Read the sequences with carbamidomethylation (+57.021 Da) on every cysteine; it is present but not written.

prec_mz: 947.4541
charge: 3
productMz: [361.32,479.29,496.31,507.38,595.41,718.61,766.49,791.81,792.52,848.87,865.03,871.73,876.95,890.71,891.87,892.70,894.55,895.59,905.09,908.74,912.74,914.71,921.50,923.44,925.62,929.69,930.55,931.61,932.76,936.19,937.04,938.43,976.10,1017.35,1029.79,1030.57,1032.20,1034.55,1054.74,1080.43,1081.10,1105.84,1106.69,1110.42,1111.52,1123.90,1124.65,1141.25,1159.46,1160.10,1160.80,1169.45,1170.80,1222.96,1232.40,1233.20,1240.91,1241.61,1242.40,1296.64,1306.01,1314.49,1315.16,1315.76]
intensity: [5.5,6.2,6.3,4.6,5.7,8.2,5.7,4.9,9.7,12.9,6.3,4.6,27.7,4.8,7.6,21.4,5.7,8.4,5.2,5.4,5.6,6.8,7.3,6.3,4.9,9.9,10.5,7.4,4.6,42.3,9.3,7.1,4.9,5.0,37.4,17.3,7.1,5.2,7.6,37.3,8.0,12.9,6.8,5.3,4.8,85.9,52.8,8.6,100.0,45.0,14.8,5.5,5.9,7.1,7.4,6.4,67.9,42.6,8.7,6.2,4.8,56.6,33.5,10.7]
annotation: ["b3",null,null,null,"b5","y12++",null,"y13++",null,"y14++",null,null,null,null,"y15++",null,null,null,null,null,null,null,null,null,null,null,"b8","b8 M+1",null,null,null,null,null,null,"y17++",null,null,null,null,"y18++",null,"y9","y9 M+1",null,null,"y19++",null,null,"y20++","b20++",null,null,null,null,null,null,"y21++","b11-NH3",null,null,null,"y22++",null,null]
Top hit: VNFYASTFQSLFNSEEIFHGEVFK
ID confidence: 99%
Also possible: none found
Modifications: none; Molecular formula: C134H186N30O39; Theoretical neutral mass: 2839.3493 Da; Precursor error: -3.1 ppm; Intensity explained: 54%; Backbone bonds with an ion: 13 of 23; Protein match: SH3 domain-containing protein (A0A8W8NG42); Location: 783-806; Organism: Magallana gigas

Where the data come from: This sample is of Magallana gigas origin. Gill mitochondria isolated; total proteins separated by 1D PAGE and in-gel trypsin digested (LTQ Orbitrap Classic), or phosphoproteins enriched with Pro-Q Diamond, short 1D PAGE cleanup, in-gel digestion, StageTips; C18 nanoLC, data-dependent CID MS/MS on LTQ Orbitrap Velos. Experimental condition: material: gill mitochondria; extract: phosphoprotein-enriched mitochondrial proteins. Peptides were produced with trypsin as the protease. Low-resolution MS/MS; allow 0.5 m/z on fragment masses.